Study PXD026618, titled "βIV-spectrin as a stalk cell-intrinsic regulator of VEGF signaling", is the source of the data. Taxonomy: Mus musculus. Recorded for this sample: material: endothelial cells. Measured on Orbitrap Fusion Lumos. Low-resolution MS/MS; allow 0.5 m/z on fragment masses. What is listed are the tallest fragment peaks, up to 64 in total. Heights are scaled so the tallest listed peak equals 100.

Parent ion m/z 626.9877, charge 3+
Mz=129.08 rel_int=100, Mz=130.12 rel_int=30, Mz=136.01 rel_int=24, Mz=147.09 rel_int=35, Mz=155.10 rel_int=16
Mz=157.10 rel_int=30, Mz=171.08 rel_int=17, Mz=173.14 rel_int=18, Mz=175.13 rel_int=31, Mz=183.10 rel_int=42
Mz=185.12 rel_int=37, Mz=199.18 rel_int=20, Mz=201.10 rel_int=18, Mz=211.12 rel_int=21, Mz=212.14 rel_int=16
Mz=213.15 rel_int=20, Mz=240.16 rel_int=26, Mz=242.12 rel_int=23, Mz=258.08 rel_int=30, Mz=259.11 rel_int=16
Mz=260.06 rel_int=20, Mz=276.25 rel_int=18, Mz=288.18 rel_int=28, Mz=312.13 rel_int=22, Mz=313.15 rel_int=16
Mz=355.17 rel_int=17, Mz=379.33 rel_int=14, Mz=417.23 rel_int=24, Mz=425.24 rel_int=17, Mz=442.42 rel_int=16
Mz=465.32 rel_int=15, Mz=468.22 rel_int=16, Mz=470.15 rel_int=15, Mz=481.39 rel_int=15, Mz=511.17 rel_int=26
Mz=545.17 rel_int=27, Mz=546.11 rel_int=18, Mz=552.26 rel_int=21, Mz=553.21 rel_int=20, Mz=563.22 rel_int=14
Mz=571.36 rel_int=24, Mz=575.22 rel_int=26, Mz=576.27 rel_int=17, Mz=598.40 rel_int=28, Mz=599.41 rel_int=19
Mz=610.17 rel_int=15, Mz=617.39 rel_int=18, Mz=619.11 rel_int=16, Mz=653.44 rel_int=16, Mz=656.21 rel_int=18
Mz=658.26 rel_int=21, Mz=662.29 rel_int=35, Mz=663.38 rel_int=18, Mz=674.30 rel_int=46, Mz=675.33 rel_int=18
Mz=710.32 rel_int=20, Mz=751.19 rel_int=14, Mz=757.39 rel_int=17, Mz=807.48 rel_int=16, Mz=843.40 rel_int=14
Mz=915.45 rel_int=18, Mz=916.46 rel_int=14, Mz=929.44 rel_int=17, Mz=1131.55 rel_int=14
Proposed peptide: LKETVLSEGTM[Oxidation]EQELR [almost certain]
PTMs: oxidation on M11 | Elemental formula: C78H135N21O30S | Theoretical neutral mass: 1877.9404 Da | Precursor mass error: +0.4 ppm | Matched intensity: 20% | Bond coverage: 8 of 15 | Protein: Dedicator of cytokinesis protein 6 (Dock6, Q8VDR9) | Protein positions: 741-756 | Measured neutral mass: 1877.941 Da | Residues the ladder does not order: L1-K2, E3-V5, S7-M11
Labelled peaks:
157.10  y1-H2O
175.13  y1
242.12  b2
288.18  y2
417.23  y3
545.17  y4
571.36  b5
598.40  y10^2
674.30  y5
675.33  y5 isotope